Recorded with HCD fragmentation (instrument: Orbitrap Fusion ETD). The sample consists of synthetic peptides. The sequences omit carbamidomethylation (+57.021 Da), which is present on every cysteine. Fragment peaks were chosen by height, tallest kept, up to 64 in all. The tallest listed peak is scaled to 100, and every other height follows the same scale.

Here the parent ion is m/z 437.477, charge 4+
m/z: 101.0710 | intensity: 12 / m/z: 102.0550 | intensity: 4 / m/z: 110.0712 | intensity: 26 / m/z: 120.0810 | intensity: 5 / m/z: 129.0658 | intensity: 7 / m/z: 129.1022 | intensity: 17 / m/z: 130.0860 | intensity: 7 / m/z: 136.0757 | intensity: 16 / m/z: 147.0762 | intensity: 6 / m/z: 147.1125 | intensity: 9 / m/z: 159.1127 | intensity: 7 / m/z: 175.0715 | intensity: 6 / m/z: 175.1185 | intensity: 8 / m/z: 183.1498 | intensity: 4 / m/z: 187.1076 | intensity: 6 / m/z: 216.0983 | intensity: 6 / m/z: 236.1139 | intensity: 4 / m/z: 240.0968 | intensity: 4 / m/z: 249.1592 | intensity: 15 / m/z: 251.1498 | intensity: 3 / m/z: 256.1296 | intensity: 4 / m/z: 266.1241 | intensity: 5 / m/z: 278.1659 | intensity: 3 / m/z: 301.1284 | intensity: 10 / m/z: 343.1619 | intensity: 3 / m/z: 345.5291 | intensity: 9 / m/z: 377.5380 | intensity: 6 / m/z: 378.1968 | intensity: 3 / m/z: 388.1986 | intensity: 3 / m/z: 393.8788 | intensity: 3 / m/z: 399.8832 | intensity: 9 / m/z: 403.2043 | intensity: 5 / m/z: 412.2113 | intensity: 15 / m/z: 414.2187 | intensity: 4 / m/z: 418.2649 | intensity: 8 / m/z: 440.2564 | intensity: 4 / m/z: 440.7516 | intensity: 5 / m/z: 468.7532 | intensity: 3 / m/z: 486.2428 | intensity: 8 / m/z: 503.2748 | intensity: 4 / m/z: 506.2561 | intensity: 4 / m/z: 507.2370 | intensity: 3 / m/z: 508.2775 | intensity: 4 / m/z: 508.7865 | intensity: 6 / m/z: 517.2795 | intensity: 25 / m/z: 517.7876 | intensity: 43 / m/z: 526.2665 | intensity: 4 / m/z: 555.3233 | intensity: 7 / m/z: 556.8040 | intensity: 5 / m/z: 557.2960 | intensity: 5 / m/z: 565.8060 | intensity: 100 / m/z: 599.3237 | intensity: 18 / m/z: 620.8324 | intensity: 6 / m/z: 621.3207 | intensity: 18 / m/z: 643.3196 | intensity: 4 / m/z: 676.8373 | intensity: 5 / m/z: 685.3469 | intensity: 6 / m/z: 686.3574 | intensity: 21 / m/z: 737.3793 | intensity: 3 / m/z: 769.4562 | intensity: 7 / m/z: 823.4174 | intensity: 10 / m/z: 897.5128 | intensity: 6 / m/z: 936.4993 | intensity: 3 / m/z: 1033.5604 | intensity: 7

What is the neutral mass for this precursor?
M = (m/z − 1.00728) × 4 = 1745.879 Da.

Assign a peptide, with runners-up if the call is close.
VSSSQQPPLHSLSSHR
Match probability: 99%

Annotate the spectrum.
[(175.12, "y1"), (486.24, "y4"), (599.32, "y5"), (686.36, "y6"), (823.42, "y7"), (412.21, "y7++"), (936.50, "y8"), (468.75, "y8++"), (1033.56, "y9"), (517.28, "y9++"), (565.81, "y10++"), (377.54, "y10+++"), (737.38, "y13++"), (187.11, "b2"), (403.20, "y7-H2O++"), (508.28, "y9-H2O++"), (556.80, "y10-H2O++"), (557.30, "y10-NH3++"), (620.83, "y11-H2O++"), (621.32, "y11-NH3++"), (685.35, "y12-NH3++"), (256.13, "b3-H2O"), (343.16, "b4-H2O"), (159.11, "a2"), (147.08, "int SS-CO"), (175.07, "int SS"), (216.10, "int SQ"), (251.15, "int LH"), (101.07, "imm Q"), (110.07, "imm H")]

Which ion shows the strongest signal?
m/z 565.8060 is y10++: the last 10 residues (PPLHSLSSHR), charge 2+.

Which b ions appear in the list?
b2.

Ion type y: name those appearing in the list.
y1, y4, y5, y6, y7, y8, y9, y10 and y13.